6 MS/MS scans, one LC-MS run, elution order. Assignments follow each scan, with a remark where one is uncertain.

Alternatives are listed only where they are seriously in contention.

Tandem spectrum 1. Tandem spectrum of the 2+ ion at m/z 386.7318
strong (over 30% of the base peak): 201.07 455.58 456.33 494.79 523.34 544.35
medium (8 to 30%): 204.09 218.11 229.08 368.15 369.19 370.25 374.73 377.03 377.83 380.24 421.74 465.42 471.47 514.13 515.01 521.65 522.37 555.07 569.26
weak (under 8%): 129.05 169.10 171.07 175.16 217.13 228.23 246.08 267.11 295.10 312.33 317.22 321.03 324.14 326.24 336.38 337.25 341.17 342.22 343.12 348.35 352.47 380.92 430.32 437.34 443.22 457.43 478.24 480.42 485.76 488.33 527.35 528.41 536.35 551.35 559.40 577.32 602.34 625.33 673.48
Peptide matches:
1. EVNIVAK (prob. 30%)
2. DLNIAVK (prob. 20%)
3. VELLNGK (prob. 5%)
4. other (prob. 45%)
Another sequence also explains some of the peaks.
Fragment annotation for the first candidate:
- y1-H2O, 129.05
- a2, 201.07
- y2, 218.11
- b2, 229.08
- y3, 317.22
- b3, 343.12
- precursor-H2O²⁺, 377.83
- y4, 430.32
- b4, 456.33
- b4 isotope, 457.43
- y5, 544.35

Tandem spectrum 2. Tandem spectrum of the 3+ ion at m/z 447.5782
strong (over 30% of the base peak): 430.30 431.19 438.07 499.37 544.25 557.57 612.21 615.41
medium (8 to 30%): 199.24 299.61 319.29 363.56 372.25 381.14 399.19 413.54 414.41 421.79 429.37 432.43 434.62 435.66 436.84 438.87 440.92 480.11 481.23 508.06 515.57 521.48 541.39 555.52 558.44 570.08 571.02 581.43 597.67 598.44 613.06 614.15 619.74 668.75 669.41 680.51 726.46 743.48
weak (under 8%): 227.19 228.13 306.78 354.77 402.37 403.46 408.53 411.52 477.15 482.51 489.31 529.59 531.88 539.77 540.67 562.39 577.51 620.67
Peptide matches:
1. LNSAIVQAYYAK (prob. 99%)
Elemental formula: C62H97N15O18
Protein match: Tryptophan synthase beta chain (trpB, A0A1M5W8N4)
Order taken from the database: L1-N2, S3-I5, A11-K12
Fragment annotation:
- b7-H2O²⁺, 354.77
- y6²⁺, 372.25
- y3, 381.14
- y7²⁺, 421.79
- b5, 499.37
- y4, 544.25
- y10²⁺, 557.57
- b10²⁺, 562.39
- b6, 598.44
- y5, 615.41
- b7, 726.46
- y6, 743.48

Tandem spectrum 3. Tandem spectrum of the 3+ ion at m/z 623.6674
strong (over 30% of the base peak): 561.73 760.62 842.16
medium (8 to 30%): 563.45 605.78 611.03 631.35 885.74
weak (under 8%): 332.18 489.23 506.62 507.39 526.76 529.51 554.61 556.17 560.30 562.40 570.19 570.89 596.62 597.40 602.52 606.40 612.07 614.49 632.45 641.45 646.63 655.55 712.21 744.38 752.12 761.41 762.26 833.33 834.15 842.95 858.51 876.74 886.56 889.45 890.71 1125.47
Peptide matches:
1. VSYPISHINNIAAEVNK (prob. 99%)
Elemental formula: C83H133N23O26
Protein match: Phosphoenolpyruvate carboxykinase (ATP) (pckA, A0A1M6AEM9)
Order taken from the database: I5-N9, E14-K17
Fragment annotation:
- b3-H2O, 332.18
- y4, 489.23
- y14³⁺, 507.39
- y15³⁺, 561.73
- b10²⁺, 563.45
- b11-H2O²⁺, 611.03
- y6, 631.35
- y6 isotope, 632.45
- y13²⁺, 712.21
- y14²⁺, 760.62
- y15²⁺, 842.16
- y8, 858.51
- y16²⁺, 885.74

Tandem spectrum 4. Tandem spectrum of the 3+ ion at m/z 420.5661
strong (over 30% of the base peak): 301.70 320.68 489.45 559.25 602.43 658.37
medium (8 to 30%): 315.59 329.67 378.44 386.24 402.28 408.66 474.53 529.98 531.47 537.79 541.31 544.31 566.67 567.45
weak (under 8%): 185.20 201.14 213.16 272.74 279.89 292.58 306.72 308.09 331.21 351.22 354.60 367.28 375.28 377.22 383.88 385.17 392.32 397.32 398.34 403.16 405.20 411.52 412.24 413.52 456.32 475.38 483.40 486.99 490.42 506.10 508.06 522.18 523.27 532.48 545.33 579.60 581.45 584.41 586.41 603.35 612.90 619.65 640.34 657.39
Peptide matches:
1. QVDDTVLSALAK (prob. 99%)
Elemental formula: C54H94N14O20
Protein match: Glucose-6-phosphate isomerase (pgi, A0A1M5WR47)
Order taken from the database: V2-T5, L10-K12
Fragment annotation:
- y6²⁺, 301.70
- b6-H2O²⁺, 320.68
- b6²⁺, 329.67
- y3, 331.21
- b7²⁺, 386.24
- y4, 402.28
- y5, 489.45
- y5 isotope, 490.42
- b5-H2O, 541.31
- b5, 559.25
- y11²⁺, 566.67
- y6, 602.43
- y6 isotope, 603.35
- b6, 658.37

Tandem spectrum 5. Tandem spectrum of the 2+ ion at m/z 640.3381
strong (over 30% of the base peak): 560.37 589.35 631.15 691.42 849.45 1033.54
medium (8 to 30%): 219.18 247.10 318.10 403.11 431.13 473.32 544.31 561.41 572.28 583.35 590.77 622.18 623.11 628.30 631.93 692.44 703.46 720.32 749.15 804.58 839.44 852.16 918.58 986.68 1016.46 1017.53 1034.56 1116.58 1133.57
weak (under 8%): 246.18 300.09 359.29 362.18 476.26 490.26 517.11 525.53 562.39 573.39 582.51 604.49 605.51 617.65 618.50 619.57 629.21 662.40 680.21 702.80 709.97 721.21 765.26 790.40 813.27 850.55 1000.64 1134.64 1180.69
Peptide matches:
1. VFDNLMSNIVK (prob. 99%)
Elemental formula: C57H94N14O17S
Protein match: histidine kinase (SAMN02745229_00570, A0A1M5TEM0)
Order taken from the database: none
Fragment annotation:
- a2, 219.18
- y2, 246.18
- b2, 247.10
- y3, 359.29
- b3, 362.18
- y7²⁺, 403.11
- y4, 473.32
- b4, 476.26
- y5, 560.37
- y5 isotope, 561.41
- b5-NH3, 572.28
- b5-NH3 isotope, 573.39
- b5, 589.35
- y10²⁺, 590.77
- precursor-H2O²⁺, 631.15
- y6, 691.42
- y6 isotope, 692.44
- b6, 720.32
- b6 isotope, 721.21
- b7-NH3, 790.40
- y7, 804.58
- y8, 918.58
- b9-H2O or y9-NH3, 1016.46
- y9, 1033.54
- b9, 1034.56
- b10-NH3, 1116.58
- b10, 1133.57
- b10 isotope, 1134.64
- y10, 1180.69

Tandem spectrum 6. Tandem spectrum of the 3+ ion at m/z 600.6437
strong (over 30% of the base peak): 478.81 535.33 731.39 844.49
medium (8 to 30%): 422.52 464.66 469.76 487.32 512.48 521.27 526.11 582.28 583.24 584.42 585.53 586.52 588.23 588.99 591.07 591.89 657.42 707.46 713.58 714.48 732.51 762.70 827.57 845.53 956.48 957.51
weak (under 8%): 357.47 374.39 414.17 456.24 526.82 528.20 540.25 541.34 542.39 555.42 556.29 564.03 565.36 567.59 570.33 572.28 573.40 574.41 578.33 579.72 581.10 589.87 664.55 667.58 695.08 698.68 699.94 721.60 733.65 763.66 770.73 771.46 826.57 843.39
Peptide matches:
1. FKHDADELLEDLNIK (prob. 99%)
Elemental formula: C80H126N20O27
Protein match: Zinc-ribbon domain-containing protein (SAMN02745229_03081, A0A1M6B3I8)
Order taken from the database: F1-D4, A5-E7, E10-D11, N13-I14
Fragment annotation:
- y3, 374.39
- b7²⁺ or y7²⁺, 422.52
- b8-H2O²⁺, 469.76
- b8²⁺, 478.81
- y4, 487.32
- b4, 528.20
- b9²⁺, 535.33
- b5-NH3, 582.28
- b11²⁺, 657.42
- y6, 731.39
- y6 isotope, 732.51
- b14²⁺, 827.57
- b7, 843.39
- y7, 844.49
- y7 isotope, 845.53
- b8, 956.48

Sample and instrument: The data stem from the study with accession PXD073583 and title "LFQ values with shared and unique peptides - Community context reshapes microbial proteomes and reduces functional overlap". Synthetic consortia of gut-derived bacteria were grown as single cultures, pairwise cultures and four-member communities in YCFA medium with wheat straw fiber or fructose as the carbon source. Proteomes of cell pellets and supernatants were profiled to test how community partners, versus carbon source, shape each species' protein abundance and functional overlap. Recorded for this sample: medium: YCFA medium. The sample was digested using trypsin. Fragment ions were generated by CID. Fragment m/z values are accurate only to about 0.5.